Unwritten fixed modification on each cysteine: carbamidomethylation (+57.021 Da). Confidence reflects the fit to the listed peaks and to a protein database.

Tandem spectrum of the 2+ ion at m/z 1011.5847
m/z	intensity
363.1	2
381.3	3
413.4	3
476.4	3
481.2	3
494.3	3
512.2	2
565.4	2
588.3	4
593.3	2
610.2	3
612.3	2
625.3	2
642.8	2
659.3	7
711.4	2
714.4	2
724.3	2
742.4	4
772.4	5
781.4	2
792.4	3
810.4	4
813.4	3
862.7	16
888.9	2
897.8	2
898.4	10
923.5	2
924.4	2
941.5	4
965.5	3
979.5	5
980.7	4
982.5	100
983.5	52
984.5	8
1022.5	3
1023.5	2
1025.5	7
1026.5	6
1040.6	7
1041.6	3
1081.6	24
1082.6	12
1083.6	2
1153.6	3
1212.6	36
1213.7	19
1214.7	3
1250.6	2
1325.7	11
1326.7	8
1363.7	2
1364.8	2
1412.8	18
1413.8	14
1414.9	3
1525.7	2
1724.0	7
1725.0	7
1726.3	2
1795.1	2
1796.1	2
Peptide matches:
  VQAPTLSIMVPLLARGLNE: high
Elemental formula: C90H156N24O26S; Calculated mass: 2021.1343 Da; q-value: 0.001; Organism: Schizosaccharomyces pombe; Residues the ladder does not order: V1-Q2, P4-L6, P11-L12, R15-E19
Fragment assignments:
m/z 588.3: y5+
m/z 659.3: y6+
m/z 772.4: y7+
m/z 982.5: y9+
m/z 1081.6: y10+
m/z 1212.6: y11+
m/z 1325.7: y12+
m/z 1412.8: y13+
m/z 1724.0: y16+
m/z 862.7: y16++
m/z 1795.1: y17+
m/z 898.4: y17++
m/z 610.2: b6+
m/z 810.4: b8+
m/z 941.5: b9+
m/z 1040.6: b10+
m/z 1250.6: b12+
m/z 1363.7: b13+
m/z 965.5: y9-NH3+
m/z 593.3: b6-NH3+
m/z 792.4: b8-H2O+
m/z 923.5: b9-H2O+
m/z 1022.5: b10-H2O+
m/z 983.5: y9+ isotope
m/z 1041.6: b10+ isotope
m/z 1082.6: y10+ isotope
m/z 1213.7: y11+ isotope
m/z 1326.7: y12+ isotope
m/z 1364.8: b13+ isotope
m/z 1413.8: y13+ isotope
m/z 1725.0: y16+ isotope
m/z 1796.1: y17+ isotope

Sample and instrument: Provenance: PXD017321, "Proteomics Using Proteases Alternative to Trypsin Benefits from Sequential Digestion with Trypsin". In terms of species, the sample is from Schizosaccharomyces pombe OY26. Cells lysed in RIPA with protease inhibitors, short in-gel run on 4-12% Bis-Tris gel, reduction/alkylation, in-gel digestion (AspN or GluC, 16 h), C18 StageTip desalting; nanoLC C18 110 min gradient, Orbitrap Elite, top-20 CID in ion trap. Recorded for this sample: strain: oy26; material: whole cell lysate; extract: in-gel digest with GluC. Protease: Glu-C. Data were collected with CID fragmentation on LTQ Orbitrap Elite. Fragment masses are of low resolution, good to about 0.5 m/z.